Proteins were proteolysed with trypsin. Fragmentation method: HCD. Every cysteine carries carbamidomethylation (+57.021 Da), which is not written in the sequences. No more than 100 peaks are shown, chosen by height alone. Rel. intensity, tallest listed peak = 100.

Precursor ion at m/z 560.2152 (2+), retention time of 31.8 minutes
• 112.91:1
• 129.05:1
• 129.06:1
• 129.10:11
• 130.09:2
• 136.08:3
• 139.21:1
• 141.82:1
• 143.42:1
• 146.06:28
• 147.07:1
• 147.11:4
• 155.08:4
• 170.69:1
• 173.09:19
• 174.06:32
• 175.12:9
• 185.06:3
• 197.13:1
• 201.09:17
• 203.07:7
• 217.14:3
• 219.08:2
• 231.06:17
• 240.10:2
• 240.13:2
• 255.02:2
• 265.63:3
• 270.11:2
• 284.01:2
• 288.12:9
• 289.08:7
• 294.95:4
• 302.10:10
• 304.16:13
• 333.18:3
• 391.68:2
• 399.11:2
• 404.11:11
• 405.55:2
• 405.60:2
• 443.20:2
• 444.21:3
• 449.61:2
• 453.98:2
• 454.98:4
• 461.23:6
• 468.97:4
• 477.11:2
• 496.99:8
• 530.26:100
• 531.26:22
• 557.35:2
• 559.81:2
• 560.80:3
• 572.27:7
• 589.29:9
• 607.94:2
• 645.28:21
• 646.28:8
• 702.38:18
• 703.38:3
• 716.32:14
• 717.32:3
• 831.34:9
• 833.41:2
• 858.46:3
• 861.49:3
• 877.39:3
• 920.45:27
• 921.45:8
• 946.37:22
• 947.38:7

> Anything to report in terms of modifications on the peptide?
Yes. To be listed: acetylation on the N-terminus.

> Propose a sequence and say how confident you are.
[+42.0106]-MDDADPEER
Confidence: confident

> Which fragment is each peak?
  175.12 y1+
  304.16 y2+
  530.26 y4+
  265.63 y4++
  645.28 y5+
  716.32 y6+
  831.34 y7+
  946.37 y8+
  174.06 b1+
  289.08 b2+
  404.11 b3+
  146.06 a1+
  203.07 int(DD-CO)
  231.06 int(DD)
  302.10 int(DDA)
  147.07 a1+ M+1
  531.26 y4+ M+1
  646.28 y5+ M+1
  717.32 y6+ M+1
  947.38 y8+ M+1

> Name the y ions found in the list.
y1, y2, y4, y5, y6, y7 and y8.

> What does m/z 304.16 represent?
The peak at m/z 304.16 belongs to y2+, i.e. the last 2 residues (ER), charge 1+.

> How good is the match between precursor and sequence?
The m/z calculates to 560.2166, so the error is -2.5 ppm.

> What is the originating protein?
Synaptonemal complex central element protein 3 (SYCE3, A1L190), residues 1 to 9.